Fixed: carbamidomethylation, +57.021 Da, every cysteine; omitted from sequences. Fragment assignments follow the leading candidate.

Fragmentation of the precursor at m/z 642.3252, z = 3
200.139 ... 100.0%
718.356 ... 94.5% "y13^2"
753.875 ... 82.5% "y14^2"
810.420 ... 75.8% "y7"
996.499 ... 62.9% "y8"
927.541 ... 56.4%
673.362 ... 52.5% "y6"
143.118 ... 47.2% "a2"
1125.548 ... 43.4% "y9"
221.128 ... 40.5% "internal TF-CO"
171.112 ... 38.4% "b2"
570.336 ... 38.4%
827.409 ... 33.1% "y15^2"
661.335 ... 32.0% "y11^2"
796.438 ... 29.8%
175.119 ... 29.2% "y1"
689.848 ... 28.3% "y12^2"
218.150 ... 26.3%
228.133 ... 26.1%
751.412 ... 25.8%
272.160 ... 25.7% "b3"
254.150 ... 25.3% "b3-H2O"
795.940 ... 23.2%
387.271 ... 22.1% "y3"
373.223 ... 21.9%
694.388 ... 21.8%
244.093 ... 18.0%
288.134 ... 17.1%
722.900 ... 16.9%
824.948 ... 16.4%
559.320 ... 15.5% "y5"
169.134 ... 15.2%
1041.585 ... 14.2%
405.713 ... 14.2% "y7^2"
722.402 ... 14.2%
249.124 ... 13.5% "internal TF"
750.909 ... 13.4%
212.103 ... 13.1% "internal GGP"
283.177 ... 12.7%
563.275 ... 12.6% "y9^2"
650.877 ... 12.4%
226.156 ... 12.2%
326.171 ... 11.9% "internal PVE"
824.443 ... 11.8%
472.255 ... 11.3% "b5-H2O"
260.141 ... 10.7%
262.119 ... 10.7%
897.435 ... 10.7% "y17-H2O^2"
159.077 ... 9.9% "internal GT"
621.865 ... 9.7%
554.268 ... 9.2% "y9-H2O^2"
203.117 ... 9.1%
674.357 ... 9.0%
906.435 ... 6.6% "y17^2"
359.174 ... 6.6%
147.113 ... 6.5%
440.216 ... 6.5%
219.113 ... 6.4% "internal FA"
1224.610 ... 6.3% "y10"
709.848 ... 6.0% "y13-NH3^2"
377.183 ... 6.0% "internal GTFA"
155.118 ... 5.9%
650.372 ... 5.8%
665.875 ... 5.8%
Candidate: LGTFAGGPVEWHNGDIVR
Confidence in the match: secure, 99%
Close rivals: nothing close
Modified residues: none; Chemical formula: C87H129N25O25; Calculated monoisotopic mass: 1923.9591 Da; Mass error: -2.8 ppm; Matched intensity: 58%; Bond coverage: 15 of 17; From protein: Pyruvate kinase (RAM_12555, A0A9R0NUS5); Position in protein: 75-92; Observed mass: 1923.954 Da

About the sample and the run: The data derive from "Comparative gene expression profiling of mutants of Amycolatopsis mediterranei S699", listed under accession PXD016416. The sample derives from Amycolatopsis mediterranei S699. Sample conditions: material: cells. The protein sample was treated with trypsin for digestion. Data acquired on Q Exactive.